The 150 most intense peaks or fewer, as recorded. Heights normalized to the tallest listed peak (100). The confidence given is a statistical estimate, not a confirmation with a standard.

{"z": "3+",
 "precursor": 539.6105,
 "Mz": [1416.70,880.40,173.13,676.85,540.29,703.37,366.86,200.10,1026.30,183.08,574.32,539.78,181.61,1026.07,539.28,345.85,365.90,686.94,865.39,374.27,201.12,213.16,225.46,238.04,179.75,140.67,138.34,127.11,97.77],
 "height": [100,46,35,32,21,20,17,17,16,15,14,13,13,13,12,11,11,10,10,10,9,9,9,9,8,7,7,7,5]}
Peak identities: none made
Best hit: unidentified

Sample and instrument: Protein digestion was performed with trypsin. The mass spectrometer used for acquisition was LTQ Orbitrap. The software merged each recognised isotope cluster into one peak at charge 1.